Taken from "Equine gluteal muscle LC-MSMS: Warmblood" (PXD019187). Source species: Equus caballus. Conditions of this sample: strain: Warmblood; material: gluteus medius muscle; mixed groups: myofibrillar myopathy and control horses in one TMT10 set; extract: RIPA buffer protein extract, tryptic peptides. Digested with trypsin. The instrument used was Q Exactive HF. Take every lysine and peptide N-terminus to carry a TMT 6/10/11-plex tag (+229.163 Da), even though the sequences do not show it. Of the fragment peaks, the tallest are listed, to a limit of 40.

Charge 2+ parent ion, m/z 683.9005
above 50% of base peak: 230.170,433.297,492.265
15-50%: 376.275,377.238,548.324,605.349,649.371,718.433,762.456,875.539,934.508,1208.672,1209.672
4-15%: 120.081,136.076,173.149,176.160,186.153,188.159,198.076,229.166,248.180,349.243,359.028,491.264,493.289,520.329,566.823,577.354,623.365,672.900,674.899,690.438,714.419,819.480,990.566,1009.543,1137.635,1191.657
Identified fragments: 376.28 y1, 433.30 y2, 548.32 y3, 649.37 y4, 762.46 y5, 875.54 y6, 990.57 y7, 377.24 b1, 492.27 b2, 605.35 b3, 718.43 b4, 819.48 b5, 934.51 b6, 349.24 a1, 577.35 a3, 690.44 a4, 674.90 p-H2O++, 120.08 imm. F, 230.17 intact tag
Putative peptide: FDIITDGK (confidence 0.99)
Elemental formula: C57[13C]8H105N11[15N]2O18
Error: -3.3 ppm
Intensity explained: 76%
Backbone bonds with an ion: 7 of 7
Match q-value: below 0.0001
Protein match: Titin (TTN, A0A5F5PKC5)
Residues: 12420-12427
Species: Equus caballus
Neutral mass: 1365.786 Da
Order not fixed by the main ion series: none